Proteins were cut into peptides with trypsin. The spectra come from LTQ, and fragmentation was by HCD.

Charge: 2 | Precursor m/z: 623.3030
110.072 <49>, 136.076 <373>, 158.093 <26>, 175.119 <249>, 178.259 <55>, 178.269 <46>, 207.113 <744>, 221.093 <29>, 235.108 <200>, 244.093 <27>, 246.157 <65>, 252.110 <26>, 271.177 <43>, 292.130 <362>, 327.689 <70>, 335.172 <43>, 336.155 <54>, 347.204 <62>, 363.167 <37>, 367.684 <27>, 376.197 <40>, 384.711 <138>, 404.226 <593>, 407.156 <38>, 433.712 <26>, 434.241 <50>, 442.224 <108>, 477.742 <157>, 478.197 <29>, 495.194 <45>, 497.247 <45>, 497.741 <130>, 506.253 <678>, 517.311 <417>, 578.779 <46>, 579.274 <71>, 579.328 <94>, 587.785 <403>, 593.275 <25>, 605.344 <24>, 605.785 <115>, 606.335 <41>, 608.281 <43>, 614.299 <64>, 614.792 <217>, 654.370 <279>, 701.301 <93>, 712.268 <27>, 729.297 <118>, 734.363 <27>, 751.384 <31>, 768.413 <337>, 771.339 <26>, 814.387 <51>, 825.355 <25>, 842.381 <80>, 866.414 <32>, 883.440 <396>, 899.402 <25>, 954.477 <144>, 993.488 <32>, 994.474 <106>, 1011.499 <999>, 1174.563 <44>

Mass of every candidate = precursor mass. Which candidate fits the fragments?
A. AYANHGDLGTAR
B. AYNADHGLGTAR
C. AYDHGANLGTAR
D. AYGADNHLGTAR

Option D. Ion matches (b and y): 13 for A, 13 for B, 13 for C and 24 for D.

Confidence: almost certain
Ion assignments: immonium H at 110.072; immonium Y at 136.076; y1-NH3+ at 158.093; y1+ at 175.119; a2+ at 207.113; YG internal at 221.093; b2+ at 235.108; GAD internal at 244.093; y2+ at 246.157; NH internal at 252.110; b3+ at 292.130; y6++ at 327.689; a4+ at 335.172; y3+ at 347.204; b4+ at 363.167; y7-NH3++ at 376.197; y7++ at 384.711; y4+ at 404.226; YGAD internal at 407.156; y8-NH3++ at 433.712; y8++ at 442.224; y9++ at 477.742; b5+ at 478.197; y10-H2O++ at 497.247; y10-NH3++ at 497.741; y10++ at 506.253; y5+ at 517.311; y11-H2O++ at 578.779; y11-NH3++ at 579.274; y11++ at 587.785; prec-H2O++ at 614.299; prec-NH3++ at 614.792; y6+ at 654.370; a7+ at 701.301; b7-NH3+ at 712.268; b7+ at 729.297; y7-NH3+ at 751.384; y7+ at 768.413; a8+ at 814.387; b8-NH3+ at 825.355; b8+ at 842.381; y8-NH3+ at 866.414; y8+ at 883.440; b9+ at 899.402; y9+ at 954.477; y10-H2O+ at 993.488; y10-NH3+ at 994.474; y10+ at 1011.499; y11+ at 1174.563